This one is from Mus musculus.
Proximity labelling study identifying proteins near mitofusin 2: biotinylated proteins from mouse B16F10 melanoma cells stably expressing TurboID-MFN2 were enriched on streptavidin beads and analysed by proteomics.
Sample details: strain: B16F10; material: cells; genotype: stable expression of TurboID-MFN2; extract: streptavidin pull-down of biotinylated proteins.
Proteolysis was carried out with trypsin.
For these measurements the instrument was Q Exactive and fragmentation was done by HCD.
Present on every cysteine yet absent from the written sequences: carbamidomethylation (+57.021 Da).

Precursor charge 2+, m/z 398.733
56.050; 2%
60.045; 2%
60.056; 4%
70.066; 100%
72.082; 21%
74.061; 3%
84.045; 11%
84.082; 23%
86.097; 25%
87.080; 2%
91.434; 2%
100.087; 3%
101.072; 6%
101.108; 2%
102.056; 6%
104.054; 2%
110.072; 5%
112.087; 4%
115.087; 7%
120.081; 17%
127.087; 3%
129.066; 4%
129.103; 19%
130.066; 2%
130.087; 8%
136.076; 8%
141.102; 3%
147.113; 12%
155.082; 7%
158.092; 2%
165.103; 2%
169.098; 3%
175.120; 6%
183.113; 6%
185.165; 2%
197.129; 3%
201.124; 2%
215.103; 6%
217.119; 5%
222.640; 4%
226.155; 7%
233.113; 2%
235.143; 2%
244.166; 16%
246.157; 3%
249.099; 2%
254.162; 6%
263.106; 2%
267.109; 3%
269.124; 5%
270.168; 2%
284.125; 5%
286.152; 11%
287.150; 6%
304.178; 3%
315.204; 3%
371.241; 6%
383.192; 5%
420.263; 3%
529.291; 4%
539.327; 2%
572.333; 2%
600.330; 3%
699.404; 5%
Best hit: PGEVVAPK (very strong, 99%)
Molecular formula: C36H61N9O11
Bond coverage: 7 of 7
From protein: Poly [ADP-ribose] polymerase (Parp1, Q921K2)
Protein's organism: Mus musculus
Measured neutral mass: 795.451 Da
Peak annotations:
y1: 147.113
y2: 244.166
y3: 315.204
y7: 699.404
b2: 155.082
b3: 284.125
b4: 383.192
y1-H2O: 129.103
y1-NH3: 130.087
y2-H2O: 226.155
a2: 127.087
AP-CO internal: 141.102
AP internal: 169.098
imm. P: 70.066
imm. V: 72.082
imm. E-H2O: 84.045
imm. K-NH3: 84.082
imm. K: 101.108
imm. E: 102.056